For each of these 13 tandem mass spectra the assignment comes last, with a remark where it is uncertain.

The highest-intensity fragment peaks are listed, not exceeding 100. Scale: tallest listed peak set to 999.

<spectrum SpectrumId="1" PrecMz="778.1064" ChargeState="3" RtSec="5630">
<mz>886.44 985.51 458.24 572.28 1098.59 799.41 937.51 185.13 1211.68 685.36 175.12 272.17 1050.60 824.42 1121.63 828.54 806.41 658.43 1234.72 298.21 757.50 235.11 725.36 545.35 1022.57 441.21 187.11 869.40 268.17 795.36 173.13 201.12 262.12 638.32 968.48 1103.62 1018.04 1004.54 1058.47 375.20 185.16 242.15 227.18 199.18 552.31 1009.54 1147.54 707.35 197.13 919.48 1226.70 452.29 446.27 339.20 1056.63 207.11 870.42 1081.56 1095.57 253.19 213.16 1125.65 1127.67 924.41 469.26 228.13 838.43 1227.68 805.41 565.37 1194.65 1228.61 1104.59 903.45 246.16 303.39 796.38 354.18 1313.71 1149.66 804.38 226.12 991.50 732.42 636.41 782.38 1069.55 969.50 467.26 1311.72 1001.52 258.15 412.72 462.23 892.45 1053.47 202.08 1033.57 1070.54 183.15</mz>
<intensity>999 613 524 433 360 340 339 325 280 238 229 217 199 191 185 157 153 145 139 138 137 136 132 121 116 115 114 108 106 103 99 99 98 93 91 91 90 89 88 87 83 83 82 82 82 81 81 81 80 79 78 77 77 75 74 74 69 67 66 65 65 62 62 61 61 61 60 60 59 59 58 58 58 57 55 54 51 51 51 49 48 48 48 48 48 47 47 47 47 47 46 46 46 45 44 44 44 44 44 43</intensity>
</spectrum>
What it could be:
1. IAIPGLAGAGNSVLLVSNLNPE[+57.0215]R (0.75)
Matched peaks: 175.12 [y1], 185.13 [b2], 185.16 [internal VL-CO], 187.11 [internal SV], 199.18 [internal LL-CO], 202.08 [internal NS], 213.16 [internal VL], 227.18 [internal LL], 228.13 [internal NL], 242.15 [internal GLA], 268.17 [internal IPG], 298.21 [b3], 339.20 [internal AIPG], 441.21 [y3-NH3], 452.29 [b5], 458.24 [y3], 467.26 [internal PGLAGA], 565.37 [b6], 572.28 [y4], 636.41 [b7], 685.36 [y5], 782.38 [y6-NH3], 799.41 [y6], 886.44 [y7], 968.48 [y8-NH3], 985.51 [y8], 1004.54 [b12-H2O], 1009.54 [y20-NH3²⁺], 1018.04 [y20²⁺], 1022.57 [b12], 1081.56 [y9-NH3], 1098.59 [y9], 1103.62 [b13-H2O], 1121.63 [b13], 1194.65 [y10-NH3], 1211.68 [y10], 1234.72 [b14]

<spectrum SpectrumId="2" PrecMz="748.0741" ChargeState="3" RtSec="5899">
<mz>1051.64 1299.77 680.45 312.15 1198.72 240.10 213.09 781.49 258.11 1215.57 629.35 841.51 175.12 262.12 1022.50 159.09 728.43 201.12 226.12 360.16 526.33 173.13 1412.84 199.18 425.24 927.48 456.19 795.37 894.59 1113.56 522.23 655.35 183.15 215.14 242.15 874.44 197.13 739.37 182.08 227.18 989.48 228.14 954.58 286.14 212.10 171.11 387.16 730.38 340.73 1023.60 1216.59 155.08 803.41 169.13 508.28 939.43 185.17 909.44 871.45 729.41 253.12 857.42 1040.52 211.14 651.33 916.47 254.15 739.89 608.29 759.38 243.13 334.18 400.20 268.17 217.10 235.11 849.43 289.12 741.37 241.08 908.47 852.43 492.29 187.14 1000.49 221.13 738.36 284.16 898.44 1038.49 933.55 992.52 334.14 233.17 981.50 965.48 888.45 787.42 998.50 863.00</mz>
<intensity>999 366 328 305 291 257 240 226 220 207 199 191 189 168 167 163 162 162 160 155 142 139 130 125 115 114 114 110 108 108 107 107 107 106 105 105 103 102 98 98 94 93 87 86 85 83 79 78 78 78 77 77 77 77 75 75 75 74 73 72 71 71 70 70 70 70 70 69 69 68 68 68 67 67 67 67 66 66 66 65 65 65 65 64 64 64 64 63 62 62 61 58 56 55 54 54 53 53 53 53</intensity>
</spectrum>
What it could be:
1. EQFNPDVITFPIIVHFGIR (0.99)
Share of listed intensity explained: 33%
From protein: Ribonuclease 3 (DROSHA, Q9NRR4)
Matched peaks: 175.12 [y1], 240.10 [b2-H2O], 241.08 [b2-NH3], 258.11 [b2], 312.15 [internal PDV], 387.16 [b3-H2O], 425.24 [internal PDVI], 492.29 [y4], 526.33 [y9²⁺], 629.35 [y5], 728.43 [y6], 841.51 [y7], 954.58 [y8], 1051.64 [y9], 1198.72 [y10], 1299.77 [y11], 1412.84 [y12]

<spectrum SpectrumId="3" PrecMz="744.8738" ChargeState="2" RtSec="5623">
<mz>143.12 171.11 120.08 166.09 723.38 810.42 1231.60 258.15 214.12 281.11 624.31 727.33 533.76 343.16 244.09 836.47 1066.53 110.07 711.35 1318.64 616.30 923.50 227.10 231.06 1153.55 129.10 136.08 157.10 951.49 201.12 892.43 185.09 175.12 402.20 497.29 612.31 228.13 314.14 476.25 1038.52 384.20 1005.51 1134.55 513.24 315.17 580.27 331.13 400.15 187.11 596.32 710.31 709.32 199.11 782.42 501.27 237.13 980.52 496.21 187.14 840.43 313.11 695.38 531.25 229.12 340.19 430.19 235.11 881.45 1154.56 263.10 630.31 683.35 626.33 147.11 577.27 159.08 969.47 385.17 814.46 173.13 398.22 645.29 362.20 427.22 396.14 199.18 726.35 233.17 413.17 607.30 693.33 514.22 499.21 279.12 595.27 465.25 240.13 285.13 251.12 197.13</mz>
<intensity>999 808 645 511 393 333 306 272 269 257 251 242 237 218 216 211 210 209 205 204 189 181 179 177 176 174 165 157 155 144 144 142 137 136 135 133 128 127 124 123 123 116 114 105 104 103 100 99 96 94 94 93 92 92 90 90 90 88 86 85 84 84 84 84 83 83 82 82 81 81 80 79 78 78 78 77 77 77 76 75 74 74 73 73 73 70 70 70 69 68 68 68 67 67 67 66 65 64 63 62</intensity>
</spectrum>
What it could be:
1. AVSPELFHVIDDF (0.99)
Share of listed intensity explained: 44%
From protein: Endoribonuclease Dicer (DICER1, Q9UPY3)
Matched peaks: 110.07 [H immonium], 120.08 [F immonium], 143.12 [a2], 166.09 [y1], 171.11 [b2], 240.13 [b3-H2O], 258.15 [b3], 263.10 [y2-H2O], 281.11 [y2], 314.14 [internal SPE], 340.19 [internal PEL], 384.20 [internal FHV], 396.14 [y3], 398.22 [internal LFH], 427.22 [internal SPEL], 465.25 [internal HVID], 497.29 [internal LFHV], 607.30 [y10-H2O²⁺], 616.30 [y10²⁺], 624.31 [internal PELFH], 723.38 [internal PELFHV], 881.45 [b8], 892.43 [y7], 980.52 [b9], 1005.51 [y8], 1134.55 [y9], 1231.60 [y10], 1318.64 [y11]

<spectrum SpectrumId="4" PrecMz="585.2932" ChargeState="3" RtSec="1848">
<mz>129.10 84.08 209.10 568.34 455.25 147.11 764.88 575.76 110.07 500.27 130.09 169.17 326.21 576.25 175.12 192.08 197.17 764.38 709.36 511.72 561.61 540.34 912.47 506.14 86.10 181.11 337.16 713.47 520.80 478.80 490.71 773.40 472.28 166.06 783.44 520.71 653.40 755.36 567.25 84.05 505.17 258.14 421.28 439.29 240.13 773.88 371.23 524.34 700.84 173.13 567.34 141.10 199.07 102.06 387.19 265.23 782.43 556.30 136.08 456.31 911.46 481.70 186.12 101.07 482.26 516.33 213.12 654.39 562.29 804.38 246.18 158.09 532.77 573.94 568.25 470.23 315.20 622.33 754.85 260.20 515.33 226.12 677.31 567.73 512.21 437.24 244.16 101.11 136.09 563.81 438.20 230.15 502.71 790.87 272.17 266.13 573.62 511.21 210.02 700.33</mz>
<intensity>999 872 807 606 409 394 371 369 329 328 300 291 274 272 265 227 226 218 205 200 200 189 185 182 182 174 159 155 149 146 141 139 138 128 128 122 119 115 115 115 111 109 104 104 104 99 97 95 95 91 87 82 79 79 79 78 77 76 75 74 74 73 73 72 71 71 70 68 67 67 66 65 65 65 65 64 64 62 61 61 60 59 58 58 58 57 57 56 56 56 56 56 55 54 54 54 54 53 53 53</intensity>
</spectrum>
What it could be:
1. AHQC[+71.0371]GDDDKTRPLVK (0.90)
Share of listed intensity explained: 44%
From protein: Telomerase RNA component interacting RNase (TRIR, Q9BQ61)
Matched peaks: 84.05 [Q-NH3 immonium], 84.08 [K-NH3 immonium], 86.10 [L/I immonium], 101.07 [Q immonium], 101.11 [K immonium], 110.07 [H immonium], 129.10 [y1-H2O], 130.09 [y1-NH3], 147.11 [y1], 181.11 [a2], 209.10 [b2], 246.18 [y2], 337.16 [b3], 421.28 [y7²⁺], 439.29 [y4-NH3], 456.31 [y4], 478.80 [y8²⁺], 511.21 [b4], 512.21 [b9-H2O²⁺], 561.61 [y14³⁺], 622.33 [y11²⁺], 700.84 [y12-NH3²⁺], 709.36 [y12²⁺], 713.47 [y6], 754.85 [b13²⁺], 764.38 [y13-H2O²⁺], 764.88 [y13-NH3²⁺], 773.40 [y13²⁺], 804.38 [b14²⁺]

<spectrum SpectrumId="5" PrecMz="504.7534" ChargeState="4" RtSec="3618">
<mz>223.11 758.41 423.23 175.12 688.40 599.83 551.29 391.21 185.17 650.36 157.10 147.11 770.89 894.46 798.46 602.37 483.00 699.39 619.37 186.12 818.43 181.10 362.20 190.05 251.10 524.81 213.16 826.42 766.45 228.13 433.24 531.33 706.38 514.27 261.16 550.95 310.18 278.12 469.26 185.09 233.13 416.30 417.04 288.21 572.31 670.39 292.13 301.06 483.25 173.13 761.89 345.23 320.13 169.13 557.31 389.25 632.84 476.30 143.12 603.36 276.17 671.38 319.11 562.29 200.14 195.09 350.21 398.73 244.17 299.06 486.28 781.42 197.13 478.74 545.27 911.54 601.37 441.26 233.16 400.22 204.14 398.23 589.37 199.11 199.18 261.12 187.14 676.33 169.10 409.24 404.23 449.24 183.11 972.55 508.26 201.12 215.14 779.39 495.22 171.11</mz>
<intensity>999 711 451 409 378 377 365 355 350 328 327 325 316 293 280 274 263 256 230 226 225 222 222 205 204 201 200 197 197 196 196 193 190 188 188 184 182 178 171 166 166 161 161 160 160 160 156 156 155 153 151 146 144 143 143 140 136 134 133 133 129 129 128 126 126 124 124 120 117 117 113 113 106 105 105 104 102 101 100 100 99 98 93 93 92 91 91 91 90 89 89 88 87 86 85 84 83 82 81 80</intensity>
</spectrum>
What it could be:
1. SPYQEFTDHLVK[+57.0215]THTR (0.70)
2. SPYQEFTDHLVKTH[+57.0215]TR (0.05)
Matched peaks for the leading candidate: 157.10 [a2], 175.12 [y1], 185.09 [b2], 276.17 [y2], 350.21 [y8³⁺], 483.00 [y15⁴⁺], 483.25 [y15⁴⁺ iso1], 514.27 [y4], 524.81 [y8²⁺], 632.84 [y10²⁺], 699.39 [y5], 706.38 [y11²⁺], 761.89 [y12-H2O²⁺], 770.89 [y12²⁺], 781.42 [y6-NH3], 798.46 [y6], 826.42 [y13-NH3²⁺], 911.54 [y7]

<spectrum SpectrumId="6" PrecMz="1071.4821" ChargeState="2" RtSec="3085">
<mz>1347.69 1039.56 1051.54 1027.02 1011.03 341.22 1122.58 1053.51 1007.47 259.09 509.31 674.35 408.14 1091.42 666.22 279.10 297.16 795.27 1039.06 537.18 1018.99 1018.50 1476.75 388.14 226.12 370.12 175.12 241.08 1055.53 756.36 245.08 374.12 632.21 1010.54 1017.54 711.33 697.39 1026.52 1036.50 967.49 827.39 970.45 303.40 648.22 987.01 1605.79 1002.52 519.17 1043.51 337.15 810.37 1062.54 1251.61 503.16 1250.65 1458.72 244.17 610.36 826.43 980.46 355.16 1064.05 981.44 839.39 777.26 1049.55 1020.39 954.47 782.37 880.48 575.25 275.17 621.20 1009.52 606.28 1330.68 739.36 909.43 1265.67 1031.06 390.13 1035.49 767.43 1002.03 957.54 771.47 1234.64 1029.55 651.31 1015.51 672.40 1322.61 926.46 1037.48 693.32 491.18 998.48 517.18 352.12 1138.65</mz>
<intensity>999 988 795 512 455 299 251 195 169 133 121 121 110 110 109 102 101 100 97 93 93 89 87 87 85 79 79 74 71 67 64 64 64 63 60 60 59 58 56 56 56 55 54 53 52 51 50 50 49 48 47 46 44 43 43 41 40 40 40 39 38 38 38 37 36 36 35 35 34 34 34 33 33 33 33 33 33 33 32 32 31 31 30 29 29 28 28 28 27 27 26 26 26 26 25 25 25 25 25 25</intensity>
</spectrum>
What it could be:
1. YDEEEEPQAPQESTPAPPK (0.99)
Share of listed intensity explained: 50%
From protein: ATP-dependent RNA helicase DDX39A (DDX39A, O00148)
Matched peaks: 226.12 [internal PQ], 241.08 [internal EE-H2O], 244.17 [y2], 245.08 [internal DE], 259.09 [internal EE], 279.10 [b2], 297.16 [internal PQA], 337.15 [internal EPQ-H2O], 341.22 [y3], 355.16 [internal EPQ], 370.12 [internal EEE-H2O], 374.12 [internal DEE], 388.14 [internal EEE], 390.13 [b3-H2O], 408.14 [b3], 503.16 [internal DEEE], 509.31 [y5], 517.18 [internal EEEE], 519.17 [b4-H2O], 537.18 [b4], 610.36 [y6], 648.22 [b5-H2O], 651.31 [internal PQAPQE], 666.22 [b5], 674.35 [y13²⁺], 697.39 [y7], 777.26 [b6-H2O], 795.27 [b6], 826.43 [y8], 981.44 [y18-NH3²⁺], 1020.39 [b8], 1051.54 [y10], 1091.42 [b9], 1122.58 [y11], 1250.65 [y12], 1330.68 [y13-NH3], 1347.69 [y13], 1458.72 [y14-H2O], 1476.75 [y14], 1605.79 [y15]

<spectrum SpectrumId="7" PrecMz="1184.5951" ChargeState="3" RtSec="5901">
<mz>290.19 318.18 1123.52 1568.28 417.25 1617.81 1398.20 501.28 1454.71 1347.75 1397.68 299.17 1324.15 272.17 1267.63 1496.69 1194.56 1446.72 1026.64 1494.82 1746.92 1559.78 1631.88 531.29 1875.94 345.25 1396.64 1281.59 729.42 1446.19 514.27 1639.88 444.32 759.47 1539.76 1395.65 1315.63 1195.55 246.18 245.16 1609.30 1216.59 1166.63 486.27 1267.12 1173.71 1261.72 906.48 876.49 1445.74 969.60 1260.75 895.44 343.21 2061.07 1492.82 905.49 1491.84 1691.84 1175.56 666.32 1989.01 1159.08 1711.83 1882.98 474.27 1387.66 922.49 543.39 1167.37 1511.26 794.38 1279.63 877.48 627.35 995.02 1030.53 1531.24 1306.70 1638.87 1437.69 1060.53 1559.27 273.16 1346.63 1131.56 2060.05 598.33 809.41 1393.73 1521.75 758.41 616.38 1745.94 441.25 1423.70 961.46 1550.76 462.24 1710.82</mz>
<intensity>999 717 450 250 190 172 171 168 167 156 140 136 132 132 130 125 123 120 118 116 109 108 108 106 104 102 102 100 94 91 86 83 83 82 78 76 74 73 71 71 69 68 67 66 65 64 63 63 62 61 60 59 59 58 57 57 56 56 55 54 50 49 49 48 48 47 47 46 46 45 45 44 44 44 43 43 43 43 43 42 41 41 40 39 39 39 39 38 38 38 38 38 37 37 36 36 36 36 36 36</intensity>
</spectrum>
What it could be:
1. [+57.0215]-LFVGGLNFNTDEQALEDHFSSFGPISEVVVVK (0.70)
Matched peaks: 246.18 [y2], 290.19 [a2], 318.18 [b2], 345.25 [y3], 417.25 [b3], 444.32 [y4], 474.27 [b4], 531.29 [b5], 543.39 [y5], 758.41 [b7], 759.47 [y7], 905.49 [b8], 969.60 [y9], 995.02 [y18²⁺], 1026.64 [y10], 1030.53 [y19²⁺], 1159.08 [y21²⁺], 1173.71 [y11], 1216.59 [y22²⁺], 1267.12 [y23²⁺], 1267.63 [y23²⁺ iso1], 1315.63 [y24-NH3²⁺], 1324.15 [y24²⁺], 1346.63 [b12-H2O], 1347.75 [y13], 1397.68 [y25²⁺], 1446.19 [y26-NH3²⁺], 1454.71 [y26²⁺], 1494.82 [y14], 1496.69 [b27-NH3²⁺], 1511.26 [y27²⁺], 1531.24 [y28-NH3²⁺], 1539.76 [y28²⁺], 1559.27 [y29-H2O²⁺], 1559.78 [y29-NH3²⁺], 1568.28 [y29²⁺], 1609.30 [y30-NH3²⁺], 1617.81 [y30²⁺], 1631.88 [y15], 1746.92 [y16], 1875.94 [y17], 1989.01 [y18], 2060.05 [y19], 2061.07 [y19 iso1]

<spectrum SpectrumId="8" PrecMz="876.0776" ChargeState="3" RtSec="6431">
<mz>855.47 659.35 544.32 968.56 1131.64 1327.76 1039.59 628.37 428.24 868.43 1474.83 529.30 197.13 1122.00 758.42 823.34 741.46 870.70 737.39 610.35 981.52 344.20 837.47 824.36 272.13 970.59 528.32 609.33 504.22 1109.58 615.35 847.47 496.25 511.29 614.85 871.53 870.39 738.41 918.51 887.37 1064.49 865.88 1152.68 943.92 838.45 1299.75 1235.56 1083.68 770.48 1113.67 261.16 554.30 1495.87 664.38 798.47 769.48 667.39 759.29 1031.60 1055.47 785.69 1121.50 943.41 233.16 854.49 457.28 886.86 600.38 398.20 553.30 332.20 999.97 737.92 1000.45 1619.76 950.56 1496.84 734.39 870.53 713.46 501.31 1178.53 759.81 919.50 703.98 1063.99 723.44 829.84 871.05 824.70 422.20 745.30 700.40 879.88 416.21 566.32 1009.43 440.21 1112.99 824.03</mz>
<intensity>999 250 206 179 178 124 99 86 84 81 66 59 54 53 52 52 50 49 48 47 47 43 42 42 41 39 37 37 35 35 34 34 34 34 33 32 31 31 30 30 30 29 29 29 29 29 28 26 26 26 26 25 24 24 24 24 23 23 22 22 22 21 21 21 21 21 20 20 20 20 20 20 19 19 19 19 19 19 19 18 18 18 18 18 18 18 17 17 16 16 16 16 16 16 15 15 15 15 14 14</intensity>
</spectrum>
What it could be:
1. GVDLDQLLDMSYEQLMQLYSAR with a potassium ion in place of a proton (+37.956 Da) (unlocalised) (0.40)
Matched peaks: 272.13 [b3], 496.25 [y4], 609.33 [y5], 737.39 [y6], 868.43 [y7], 870.39 [p-NH3³⁺], 886.86 [y14²⁺], 943.41 [y15²⁺], 981.52 [y8], 999.97 [y16²⁺], 1055.47 [y17-NH3²⁺], 1063.99 [y17²⁺], 1064.49 [y17²⁺ iso1], 1109.58 [y9], 1112.99 [y18-NH3²⁺], 1121.50 [y18²⁺], 1122.00 [y18²⁺ iso1], 1235.56 [y20²⁺], 1619.76 [y13]

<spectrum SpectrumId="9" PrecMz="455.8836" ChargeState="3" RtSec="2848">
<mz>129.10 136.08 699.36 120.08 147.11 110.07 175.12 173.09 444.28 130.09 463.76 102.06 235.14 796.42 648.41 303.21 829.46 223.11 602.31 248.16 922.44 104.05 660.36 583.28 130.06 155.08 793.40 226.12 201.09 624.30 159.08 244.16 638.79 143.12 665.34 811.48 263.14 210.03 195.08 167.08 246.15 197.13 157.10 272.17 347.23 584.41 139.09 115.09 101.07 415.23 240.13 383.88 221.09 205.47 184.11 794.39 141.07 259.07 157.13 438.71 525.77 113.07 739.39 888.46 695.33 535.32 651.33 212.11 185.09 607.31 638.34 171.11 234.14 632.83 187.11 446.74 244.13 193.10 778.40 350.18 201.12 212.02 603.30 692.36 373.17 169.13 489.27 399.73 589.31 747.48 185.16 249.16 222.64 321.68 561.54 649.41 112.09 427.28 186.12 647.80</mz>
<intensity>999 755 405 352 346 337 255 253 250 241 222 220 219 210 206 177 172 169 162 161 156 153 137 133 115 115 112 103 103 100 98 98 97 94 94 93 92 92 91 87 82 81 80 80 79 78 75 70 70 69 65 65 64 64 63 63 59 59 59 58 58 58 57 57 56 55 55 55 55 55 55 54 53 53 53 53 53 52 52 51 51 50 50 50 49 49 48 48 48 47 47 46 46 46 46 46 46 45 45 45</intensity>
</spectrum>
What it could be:
1. AEDKEWM[+31.9898]PVTK (0.80)
2. AEDKEW[+31.9898]MPVTK (0.10)
From protein: Small ribosomal subunit protein uS5 (RPS2, P15880)
Matched peaks for the leading candidate: 102.06 [E immonium], 104.05 [M immonium], 129.10 [y1-H2O], 130.09 [y1-NH3], 147.11 [y1], 173.09 [a2], 201.09 [b2], 222.64 [y4²⁺], 248.16 [y2], 347.23 [y3], 444.28 [y4], 525.77 [y8²⁺], 583.28 [y9²⁺], 589.31 [y5-H2O], 607.31 [y5], 638.79 [y10-H2O²⁺], 647.80 [y10²⁺], 922.44 [y7]

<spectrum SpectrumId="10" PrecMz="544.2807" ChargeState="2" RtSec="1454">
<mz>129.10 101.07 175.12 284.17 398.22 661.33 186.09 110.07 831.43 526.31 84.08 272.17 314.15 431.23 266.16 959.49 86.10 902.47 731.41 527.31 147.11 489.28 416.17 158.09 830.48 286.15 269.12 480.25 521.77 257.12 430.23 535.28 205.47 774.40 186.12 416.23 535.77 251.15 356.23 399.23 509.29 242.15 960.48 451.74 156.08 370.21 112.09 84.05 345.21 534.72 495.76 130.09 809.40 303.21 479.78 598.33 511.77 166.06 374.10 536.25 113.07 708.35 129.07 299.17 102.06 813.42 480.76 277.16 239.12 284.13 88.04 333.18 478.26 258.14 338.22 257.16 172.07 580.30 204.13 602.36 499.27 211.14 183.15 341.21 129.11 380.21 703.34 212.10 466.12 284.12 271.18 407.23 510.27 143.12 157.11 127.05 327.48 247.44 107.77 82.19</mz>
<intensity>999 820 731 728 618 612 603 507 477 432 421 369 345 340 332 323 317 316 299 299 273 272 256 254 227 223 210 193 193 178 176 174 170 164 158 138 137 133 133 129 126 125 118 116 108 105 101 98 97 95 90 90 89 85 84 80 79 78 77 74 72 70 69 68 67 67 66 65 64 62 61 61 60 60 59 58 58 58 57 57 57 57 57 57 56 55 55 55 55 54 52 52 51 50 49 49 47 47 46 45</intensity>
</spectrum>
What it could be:
1. [+57.0215]-AGAGLGDGERK (0.85)
Share of listed intensity explained: 46%
From protein: Serrate RNA effector molecule homolog (SRRT, Q9BXP5)
Matched peaks: 84.05 [E-H2O immonium], 84.08 [K-NH3 immonium], 86.10 [L/I immonium], 88.04 [D immonium], 101.07 [a1], 102.06 [E immonium], 112.09 [R-NH3 immonium], 129.07 [b1], 129.10 [y1-H2O], 129.11 [R immonium], 130.09 [y1-NH3], 147.11 [y1], 158.09 [a2], 186.09 [b2], 239.12 [b3-H2O], 242.15 [internal AGL], 257.12 [b3], 286.15 [a4], 299.17 [internal GAGL], 303.21 [y2], 314.15 [b4], 451.74 [y9²⁺], 480.25 [y10²⁺], 489.28 [y4], 535.28 [p-H2O²⁺], 535.77 [p-NH3²⁺], 661.33 [y6], 774.40 [y7], 813.42 [y8-H2O], 831.43 [y8], 902.47 [y9], 959.49 [y10]

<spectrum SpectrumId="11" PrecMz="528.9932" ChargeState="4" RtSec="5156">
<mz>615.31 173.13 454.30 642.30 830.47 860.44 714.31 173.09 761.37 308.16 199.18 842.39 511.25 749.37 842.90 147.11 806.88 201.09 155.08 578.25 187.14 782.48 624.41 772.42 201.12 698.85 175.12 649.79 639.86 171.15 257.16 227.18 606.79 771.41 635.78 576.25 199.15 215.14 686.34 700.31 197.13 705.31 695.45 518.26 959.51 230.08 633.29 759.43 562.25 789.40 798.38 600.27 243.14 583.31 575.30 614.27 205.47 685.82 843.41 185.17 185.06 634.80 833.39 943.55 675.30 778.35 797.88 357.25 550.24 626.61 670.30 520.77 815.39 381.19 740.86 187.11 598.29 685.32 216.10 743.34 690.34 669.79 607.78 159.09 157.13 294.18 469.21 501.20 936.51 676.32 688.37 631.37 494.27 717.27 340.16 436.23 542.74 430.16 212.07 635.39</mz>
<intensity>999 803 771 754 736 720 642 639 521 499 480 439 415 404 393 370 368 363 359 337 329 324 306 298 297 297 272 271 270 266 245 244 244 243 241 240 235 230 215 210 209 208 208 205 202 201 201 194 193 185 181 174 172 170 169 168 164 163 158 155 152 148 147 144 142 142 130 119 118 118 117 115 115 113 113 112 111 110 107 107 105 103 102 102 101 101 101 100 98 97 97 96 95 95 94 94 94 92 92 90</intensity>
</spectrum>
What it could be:
1. AEDNADTLALVFEAPNQEK, carrying a potassium ion in place of a proton (+37.956 Da) at an undetermined site (0.90)
From protein: Proliferating cell nuclear antigen (PCNA, P12004)
Matched peaks: 147.11 [y1], 173.09 [a2], 201.09 [b2], 308.16 [y5²⁺], 340.16 [internal PNQ], 430.16 [b4], 469.21 [internal PNQE], 501.20 [b5], 518.26 [y4], 550.24 [y9²⁺], 598.29 [y5-NH3], 606.79 [y10²⁺], 615.31 [y5], 633.29 [y11-H2O²⁺], 642.30 [y11²⁺], 686.34 [y6], 690.34 [y12-NH3²⁺], 698.85 [y12²⁺], 717.27 [b7], 740.86 [y13-NH3²⁺], 749.37 [y13²⁺], 797.88 [y14-H2O²⁺], 798.38 [y14-NH3²⁺], 806.88 [y14²⁺], 833.39 [y15-H2O²⁺], 842.39 [y15²⁺]

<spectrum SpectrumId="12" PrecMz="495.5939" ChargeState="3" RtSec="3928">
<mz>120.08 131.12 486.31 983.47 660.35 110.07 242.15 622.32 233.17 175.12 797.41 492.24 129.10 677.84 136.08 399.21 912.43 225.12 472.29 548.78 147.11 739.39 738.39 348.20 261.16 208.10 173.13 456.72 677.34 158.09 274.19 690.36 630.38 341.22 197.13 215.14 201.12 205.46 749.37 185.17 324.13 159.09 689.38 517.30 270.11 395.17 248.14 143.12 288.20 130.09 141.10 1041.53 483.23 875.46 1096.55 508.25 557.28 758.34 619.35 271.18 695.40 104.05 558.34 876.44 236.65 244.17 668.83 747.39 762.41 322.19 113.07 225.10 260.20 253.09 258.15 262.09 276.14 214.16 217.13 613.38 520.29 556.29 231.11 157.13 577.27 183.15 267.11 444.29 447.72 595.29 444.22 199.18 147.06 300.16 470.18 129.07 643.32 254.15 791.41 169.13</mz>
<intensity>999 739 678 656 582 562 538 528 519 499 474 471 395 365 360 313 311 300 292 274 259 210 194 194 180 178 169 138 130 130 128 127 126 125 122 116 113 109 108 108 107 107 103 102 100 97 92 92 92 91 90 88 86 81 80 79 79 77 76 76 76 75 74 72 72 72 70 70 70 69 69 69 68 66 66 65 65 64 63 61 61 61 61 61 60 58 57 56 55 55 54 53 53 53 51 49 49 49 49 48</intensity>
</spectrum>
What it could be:
1. LQFIADHC[+71.0371]PTLR (0.90)
Share of listed intensity explained: 57%
From protein: COP9 signalosome complex subunit 1 (GPS1, Q13098)
Matched peaks: 110.07 [H immonium], 120.08 [F immonium], 158.09 [y1-NH3], 175.12 [y1], 197.13 [internal TL-H2O], 214.16 [a2], 215.14 [internal TL], 225.10 [internal DH-CO], 225.12 [b2-NH3], 233.17 [internal FI-CO], 242.15 [b2], 248.14 [internal QF-CO], 253.09 [internal DH], 261.16 [internal FI], 271.18 [y2-NH3], 276.14 [internal QF], 288.20 [y2], 300.16 [internal IAD], 324.13 [internal ADH], 399.21 [y6²⁺], 447.72 [y7-H2O²⁺], 456.72 [y7²⁺], 483.23 [y8-H2O²⁺], 486.31 [y4], 492.24 [y8²⁺], 548.78 [y9²⁺], 622.32 [y10²⁺], 660.35 [y5], 677.34 [y11-H2O²⁺], 677.84 [y11-NH3²⁺], 797.41 [y6], 912.43 [y7], 983.47 [y8], 1096.55 [y9]

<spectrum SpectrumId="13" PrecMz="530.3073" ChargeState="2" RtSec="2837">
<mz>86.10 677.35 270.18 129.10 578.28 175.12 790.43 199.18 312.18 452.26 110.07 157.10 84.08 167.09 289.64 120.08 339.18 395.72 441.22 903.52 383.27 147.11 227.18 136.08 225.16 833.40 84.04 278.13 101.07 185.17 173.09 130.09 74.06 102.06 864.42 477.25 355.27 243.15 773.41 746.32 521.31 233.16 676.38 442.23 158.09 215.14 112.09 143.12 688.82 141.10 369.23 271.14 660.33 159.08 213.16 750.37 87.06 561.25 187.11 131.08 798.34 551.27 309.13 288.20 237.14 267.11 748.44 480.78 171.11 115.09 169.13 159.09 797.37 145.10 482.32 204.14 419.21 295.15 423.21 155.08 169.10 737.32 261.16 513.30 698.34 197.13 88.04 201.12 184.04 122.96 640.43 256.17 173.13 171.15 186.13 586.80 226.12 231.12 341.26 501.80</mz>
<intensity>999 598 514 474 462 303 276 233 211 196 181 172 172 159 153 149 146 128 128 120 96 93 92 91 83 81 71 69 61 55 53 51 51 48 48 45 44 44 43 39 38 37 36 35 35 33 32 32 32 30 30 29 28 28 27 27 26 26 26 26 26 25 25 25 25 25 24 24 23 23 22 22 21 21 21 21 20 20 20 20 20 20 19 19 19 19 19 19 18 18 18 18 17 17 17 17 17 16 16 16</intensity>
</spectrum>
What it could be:
1. GVLIVHEHR (0.99)
Share of listed intensity explained: 71%
From protein: Cleavage and polyadenylation specificity factor subunit 5 (NUDT21, O43809)
Matched peaks: 84.04 [E-H2O immonium], 86.10 [L/I immonium], 102.06 [E immonium], 110.07 [H immonium], 112.09 [R-NH3 immonium], 129.10 [a2], 157.10 [b2], 158.09 [y1-NH3], 175.12 [y1], 185.17 [internal VL-CO], 199.18 [internal LI-CO], 213.16 [internal VL], 227.18 [internal LI], 237.14 [internal VH], 267.11 [internal HE], 270.18 [b3], 289.64 [y4²⁺], 295.15 [y2-NH3], 312.18 [y2], 339.18 [y5²⁺], 355.27 [a4], 383.27 [b4], 395.72 [y6²⁺], 423.21 [y3-H2O], 441.22 [y3], 452.26 [y7²⁺], 501.80 [y8²⁺], 561.25 [y4-NH3], 578.28 [y4], 660.33 [y5-NH3], 677.35 [y5], 748.44 [b7], 773.41 [y6-NH3], 790.43 [y6], 903.52 [y7]

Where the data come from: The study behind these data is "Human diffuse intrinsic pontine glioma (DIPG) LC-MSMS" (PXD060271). Source species: Homo sapiens. Sample conditions: material: cells; extract: anti-Flag immunoprecipitation. Peptides were produced with trypsin as the protease. The spectra come from Q Exactive HF, and fragmentation was by HCD.